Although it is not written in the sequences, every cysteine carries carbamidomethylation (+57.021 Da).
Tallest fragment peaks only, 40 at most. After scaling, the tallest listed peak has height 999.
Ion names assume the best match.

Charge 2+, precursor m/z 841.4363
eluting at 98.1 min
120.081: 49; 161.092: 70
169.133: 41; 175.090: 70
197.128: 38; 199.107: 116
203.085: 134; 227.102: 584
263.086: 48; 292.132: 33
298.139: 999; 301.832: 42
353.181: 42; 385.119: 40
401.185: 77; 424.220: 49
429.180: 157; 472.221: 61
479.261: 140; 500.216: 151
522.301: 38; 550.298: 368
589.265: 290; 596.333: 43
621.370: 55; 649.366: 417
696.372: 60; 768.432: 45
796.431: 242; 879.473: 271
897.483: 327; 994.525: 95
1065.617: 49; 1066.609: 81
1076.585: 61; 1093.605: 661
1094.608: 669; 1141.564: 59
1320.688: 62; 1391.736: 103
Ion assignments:
161.092	y2
292.132	y3
589.265	y6
479.261	b4
550.298	b5
649.366	b6
796.431	b7
897.483	b8
1093.605	b10
879.473	b8-H2O
522.301	a5
621.370	a6
169.133	int PV-CO
175.090	int AM-CO
197.128	int PV
199.107	int TP
203.085	int AM
227.102	int PE
298.139	int PEA
429.180	int PEAM
500.216	int PEAMA
120.081	immonium F
1094.608	b10 M+1
Leading candidate: DLLHAVFTPVPEAMAA [0.99]
Molecular formula: C77H120N18O22S | Precursor error: +2.1 ppm | Protein's organism: Sordaria macrospora | Observed mass: 1680.858 Da

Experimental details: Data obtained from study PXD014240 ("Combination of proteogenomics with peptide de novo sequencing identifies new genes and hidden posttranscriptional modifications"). The sample analysed here came from Sordaria macrospora. The sample: strain: R19027 (wild type); genotype: wild type; genome: PRJNA391581; material: mycelium; time: 7 days; medium: BMM liquid medium; method: trypsin digestion, pH 8. Proteolysis: trypsin.